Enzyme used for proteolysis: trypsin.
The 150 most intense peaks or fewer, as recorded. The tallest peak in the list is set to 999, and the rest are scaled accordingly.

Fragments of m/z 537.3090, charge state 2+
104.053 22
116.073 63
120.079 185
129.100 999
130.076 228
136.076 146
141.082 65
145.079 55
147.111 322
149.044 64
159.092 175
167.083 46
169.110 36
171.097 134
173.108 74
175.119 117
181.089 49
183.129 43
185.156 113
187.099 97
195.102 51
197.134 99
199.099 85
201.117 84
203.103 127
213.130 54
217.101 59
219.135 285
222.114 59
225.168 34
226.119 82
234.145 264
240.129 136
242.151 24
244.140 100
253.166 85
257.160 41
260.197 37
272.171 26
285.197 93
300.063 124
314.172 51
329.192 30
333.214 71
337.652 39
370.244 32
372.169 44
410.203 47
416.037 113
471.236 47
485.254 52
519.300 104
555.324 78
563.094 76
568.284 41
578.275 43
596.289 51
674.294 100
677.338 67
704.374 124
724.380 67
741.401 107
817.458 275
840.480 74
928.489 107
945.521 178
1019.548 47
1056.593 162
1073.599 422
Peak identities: 147.111 is y1, 159.092 is immonium W, 234.145 is y2, 240.129 is b2-NH3, 257.160 is b2, 333.214 is y3, 370.244 is b3, 372.169 is NAW internal, 471.236 is NAWV internal, 485.254 is INAW internal, 519.300 is y4, 555.324 is b5, 704.374 is y6, 724.380 is b6-NH3, 741.401 is b6, 817.458 is y7, 840.480 is b7, 928.489 is y8-NH3, 945.521 is y8
Leading candidate: KQINAWVSK, probability 99%
Monoisotopic mass: 1072.6029 Da
Precursor mass error: +0.5 ppm
Precursor neutral mass: 1072.603 Da
Order not fixed by the main ion series: N4-A5